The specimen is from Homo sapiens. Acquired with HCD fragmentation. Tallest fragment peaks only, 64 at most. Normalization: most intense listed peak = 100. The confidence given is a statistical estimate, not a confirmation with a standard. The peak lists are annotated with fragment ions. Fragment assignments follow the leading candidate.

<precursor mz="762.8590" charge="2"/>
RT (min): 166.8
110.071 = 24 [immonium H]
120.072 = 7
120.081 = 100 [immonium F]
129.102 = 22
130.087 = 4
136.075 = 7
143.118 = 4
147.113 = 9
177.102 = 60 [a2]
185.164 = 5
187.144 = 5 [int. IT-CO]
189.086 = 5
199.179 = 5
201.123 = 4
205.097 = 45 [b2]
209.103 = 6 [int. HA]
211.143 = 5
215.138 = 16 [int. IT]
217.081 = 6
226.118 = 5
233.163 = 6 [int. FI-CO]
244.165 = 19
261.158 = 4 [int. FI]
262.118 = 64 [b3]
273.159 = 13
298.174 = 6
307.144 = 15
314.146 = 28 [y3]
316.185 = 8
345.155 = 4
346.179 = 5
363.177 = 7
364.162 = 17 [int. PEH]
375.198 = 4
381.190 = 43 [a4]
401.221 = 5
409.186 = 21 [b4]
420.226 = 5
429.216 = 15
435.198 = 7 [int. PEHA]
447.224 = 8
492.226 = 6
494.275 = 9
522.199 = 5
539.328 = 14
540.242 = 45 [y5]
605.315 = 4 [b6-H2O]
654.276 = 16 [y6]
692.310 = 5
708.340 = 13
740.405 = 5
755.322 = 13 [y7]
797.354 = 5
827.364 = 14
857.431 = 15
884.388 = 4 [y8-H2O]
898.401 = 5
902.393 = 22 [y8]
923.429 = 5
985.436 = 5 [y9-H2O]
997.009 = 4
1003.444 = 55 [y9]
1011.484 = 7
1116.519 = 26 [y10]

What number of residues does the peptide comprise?
Length: 14 residues.

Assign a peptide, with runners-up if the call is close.
GFGFITFTNPEHAS
Estimated probability: 0.99

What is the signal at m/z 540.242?
m/z 540.242 corresponds to y5, i.e. the last 5 residues (PEHAS), charge 1+.

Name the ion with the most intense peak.
That's immonium F at m/z 120.081, in other words the immonium ion of phenylalanine.